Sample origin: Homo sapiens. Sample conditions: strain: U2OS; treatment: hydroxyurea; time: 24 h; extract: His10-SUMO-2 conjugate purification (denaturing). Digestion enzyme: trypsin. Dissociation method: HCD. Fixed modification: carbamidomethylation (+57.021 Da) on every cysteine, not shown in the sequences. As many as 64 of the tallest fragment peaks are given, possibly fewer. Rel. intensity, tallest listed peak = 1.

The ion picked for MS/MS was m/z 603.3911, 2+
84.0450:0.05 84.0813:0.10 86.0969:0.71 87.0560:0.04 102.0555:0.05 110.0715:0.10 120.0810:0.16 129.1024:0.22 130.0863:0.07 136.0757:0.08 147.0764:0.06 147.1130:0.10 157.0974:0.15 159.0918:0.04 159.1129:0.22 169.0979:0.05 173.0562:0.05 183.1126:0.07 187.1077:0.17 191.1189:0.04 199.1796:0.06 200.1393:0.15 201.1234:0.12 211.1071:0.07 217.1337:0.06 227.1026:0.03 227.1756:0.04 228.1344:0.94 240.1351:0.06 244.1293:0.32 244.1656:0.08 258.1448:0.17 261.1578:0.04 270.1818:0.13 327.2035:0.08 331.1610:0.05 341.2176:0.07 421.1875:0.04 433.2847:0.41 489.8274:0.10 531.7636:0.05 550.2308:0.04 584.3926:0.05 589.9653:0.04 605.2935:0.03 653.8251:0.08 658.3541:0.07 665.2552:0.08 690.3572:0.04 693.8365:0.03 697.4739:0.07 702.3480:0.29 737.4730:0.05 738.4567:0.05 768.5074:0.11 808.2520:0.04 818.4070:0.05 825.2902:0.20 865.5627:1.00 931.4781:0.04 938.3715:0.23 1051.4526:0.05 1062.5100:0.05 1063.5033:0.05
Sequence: LNIPAILRAPK
Confidence in the match: 99%
Modified residues: none; Theoretical neutral mass: 1204.7656 Da; Mass error: +1.7 ppm; Intensity explained: 53%; Protein: PHD finger protein 14 (PHF14, O94880); Protein's organism: Homo sapiens; Neutral mass: 1204.768 Da; Residues the ladder does not order: L1-N2, L7-A9
Peaks accounted for:
  84.0813 imm(K-NH3)
  86.0969 imm(L/I)
  87.0560 imm(N)
  129.1024 y1-H2O
  130.0863 y1-NH3
  147.1130 y1
  169.0979 PA internal
  199.1796 IL-CO internal
  200.1393 a2
  211.1071 b2-NH3
  227.1756 IL internal
  228.1344 b2
  244.1656 y2
  341.2176 b3
  433.2847 y8++
  489.8274 y9++
  584.3926 y5
  697.4739 y6
  768.5074 y7
  865.5627 y8